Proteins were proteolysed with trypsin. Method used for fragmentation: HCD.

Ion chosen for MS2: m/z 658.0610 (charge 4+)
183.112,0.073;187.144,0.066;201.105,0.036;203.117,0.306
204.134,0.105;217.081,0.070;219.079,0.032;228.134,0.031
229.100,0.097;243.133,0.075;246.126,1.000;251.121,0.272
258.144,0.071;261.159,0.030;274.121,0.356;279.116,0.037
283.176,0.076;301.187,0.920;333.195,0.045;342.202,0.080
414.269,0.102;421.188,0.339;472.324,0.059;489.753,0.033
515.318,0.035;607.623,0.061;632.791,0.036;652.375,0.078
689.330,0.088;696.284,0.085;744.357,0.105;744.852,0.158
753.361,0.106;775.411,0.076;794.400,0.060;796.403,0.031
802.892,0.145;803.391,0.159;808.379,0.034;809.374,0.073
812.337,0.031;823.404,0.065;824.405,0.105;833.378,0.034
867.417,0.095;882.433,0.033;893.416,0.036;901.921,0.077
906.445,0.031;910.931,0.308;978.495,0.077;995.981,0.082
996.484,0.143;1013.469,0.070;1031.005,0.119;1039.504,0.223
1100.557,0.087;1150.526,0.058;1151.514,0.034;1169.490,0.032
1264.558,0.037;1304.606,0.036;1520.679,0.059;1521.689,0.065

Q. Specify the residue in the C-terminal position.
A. Lysine, i.e. K.

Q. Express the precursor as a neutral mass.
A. 2628.215 Da. Working: subtract the proton mass 1.00728 from the m/z, then multiply by 4.

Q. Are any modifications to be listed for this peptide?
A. Yes, specifically carbamidomethylation on C1.

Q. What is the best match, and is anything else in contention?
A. C[+57.0215]LFMSGLSEVQLNHMDDHTLPGK
How sure: 99%

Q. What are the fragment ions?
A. y2 = 204.134, y3 = 301.187, y4 = 414.269, y5 = 515.318, y6 = 652.375, y8 = 882.433, y9 = 1013.469, y10 = 1150.526, y11²⁺ = 632.791, y12²⁺ = 689.330, y13²⁺ = 753.361, y14²⁺ = 802.892, y15²⁺ = 867.417, y16²⁺ = 910.931, y16³⁺ = 607.623, y18²⁺ = 995.981, y19²⁺ = 1039.504, b2 = 274.121, b3 = 421.188, b6 = 696.284, b7 = 809.374, y3-H2O = 283.176, y13-H2O²⁺ = 744.357, y13-NH3²⁺ = 744.852, y16-H2O²⁺ = 901.921, a2 = 246.126, SE internal = 217.081, MS internal = 219.079, VQ internal = 228.134, FM-CO internal = 251.121, SGL internal = 258.144, LF internal = 261.159, FM internal = 279.116, y14²⁺+i = 803.391, y18²⁺+i = 996.484

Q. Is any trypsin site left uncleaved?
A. Missed cleavages: none.

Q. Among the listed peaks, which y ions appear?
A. y2, y3, y4, y5, y6, y8, y9, y10, y11, y12, y13, y14, y15, y16, y18 and y19.

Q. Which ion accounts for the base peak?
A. Peak m/z 246.126 -> a2: the first 2 residues (CL), charge 1+, minus CO.